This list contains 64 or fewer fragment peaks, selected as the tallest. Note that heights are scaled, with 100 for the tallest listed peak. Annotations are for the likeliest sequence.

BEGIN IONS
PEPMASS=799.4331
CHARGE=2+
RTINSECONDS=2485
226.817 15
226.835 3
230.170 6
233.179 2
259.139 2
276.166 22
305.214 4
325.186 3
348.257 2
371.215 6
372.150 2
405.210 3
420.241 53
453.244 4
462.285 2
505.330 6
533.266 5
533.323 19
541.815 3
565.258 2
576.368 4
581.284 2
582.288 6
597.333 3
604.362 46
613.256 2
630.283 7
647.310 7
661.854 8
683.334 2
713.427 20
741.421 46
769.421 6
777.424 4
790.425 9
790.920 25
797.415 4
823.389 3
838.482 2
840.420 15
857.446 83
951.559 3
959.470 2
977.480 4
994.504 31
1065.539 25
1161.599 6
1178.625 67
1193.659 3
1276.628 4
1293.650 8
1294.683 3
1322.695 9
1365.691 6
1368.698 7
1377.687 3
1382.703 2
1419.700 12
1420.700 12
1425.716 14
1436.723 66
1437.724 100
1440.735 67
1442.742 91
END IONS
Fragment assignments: 857.45 y7, 1178.63 y10, 420.24 b1, 604.36 b3, 741.42 b4, 994.50 y8, 790.92 p-NH3²⁺, 1065.54 y9, 276.17 y2, 713.43 a4, 533.32 b2, 840.42 y7-NH3, 790.43 p-H2O²⁺, 1322.70 b9, 661.85 b9²⁺, 647.31 y5, 630.28 y5-NH3, 505.33 a2, 1161.60 y10-NH3, 582.29 PLNQE internal, 533.27 y4, 453.24 PLNQ internal, 576.37 a3, 977.48 y8-NH3, 305.21 whole tag, 597.33 b8²⁺, 1193.66 b8, 951.56 b6, 325.19 PLN internal, 405.21 y3, 259.14 y2-NH3, 683.33 PLNQET internal, 372.15 NQE internal
Assignment: (+304.21)-DIAHPLNQETR
Est. probability: 0.99
Error: -1.8 ppm
Explained intensity: 54%
Cleavages seen: 8 of 10
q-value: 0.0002
Protein: Putative septation protein SpoVG (spoVG, Q6MJH6)
Position in protein: 58-68
Protein's organism: Bdellovibrio bacteriovorus
Stretches of unproven order: P5-L6, T10-R11

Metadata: The analysed material came from Bdellovibrio bacteriovorus HD100. Sample details: strain: HD100 and K-12 MG1655; material: cell pellet; genotype: wild type; medium: Ca/HEPES buffer. Digestion: trypsin. Instrument for these spectra: Orbitrap Fusion Lumos.